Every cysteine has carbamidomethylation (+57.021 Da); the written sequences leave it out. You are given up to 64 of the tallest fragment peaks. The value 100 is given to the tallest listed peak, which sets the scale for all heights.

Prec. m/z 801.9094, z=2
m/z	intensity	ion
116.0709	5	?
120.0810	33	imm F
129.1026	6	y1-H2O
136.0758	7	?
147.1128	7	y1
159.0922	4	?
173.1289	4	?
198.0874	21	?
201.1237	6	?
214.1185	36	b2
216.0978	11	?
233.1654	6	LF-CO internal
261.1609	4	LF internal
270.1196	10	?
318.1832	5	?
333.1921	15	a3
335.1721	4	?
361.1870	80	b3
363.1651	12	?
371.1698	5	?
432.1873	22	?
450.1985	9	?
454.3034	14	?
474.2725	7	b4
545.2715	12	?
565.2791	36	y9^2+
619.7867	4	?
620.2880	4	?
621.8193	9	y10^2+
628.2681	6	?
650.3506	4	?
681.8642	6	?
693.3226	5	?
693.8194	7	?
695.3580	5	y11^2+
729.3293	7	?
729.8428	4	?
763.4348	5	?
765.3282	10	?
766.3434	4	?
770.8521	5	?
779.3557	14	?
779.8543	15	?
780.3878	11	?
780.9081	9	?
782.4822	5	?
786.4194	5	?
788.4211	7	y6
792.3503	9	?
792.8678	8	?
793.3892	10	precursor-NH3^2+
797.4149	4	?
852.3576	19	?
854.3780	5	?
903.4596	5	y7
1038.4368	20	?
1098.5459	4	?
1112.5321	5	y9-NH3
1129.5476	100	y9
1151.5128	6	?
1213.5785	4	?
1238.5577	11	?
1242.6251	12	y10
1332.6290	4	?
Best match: [Carbamyl]-GLFLPEDENLREK
Estimated confidence: almost certain, 99%
Modified residues: carbamylation on the N-terminus; Monoisotopic mass: 1601.8049 Da; Share of listed intensity explained: 50%; From protein: Aspartyl/asparaginyl beta-hydroxylase (ASPH, Q12797); Organism: Homo sapiens; Observed mass: 1601.804 Da; Order taken from the database: G1-L2, P5-E6, E8-E12

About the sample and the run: The sample comes from Homo sapiens. Recorded for this sample: strain: U2OS; treatment: untreated; time: 0 h; extract: His10-SUMO-2 conjugate purification (denaturing). Enzyme: trypsin. Fragmentation method: HCD.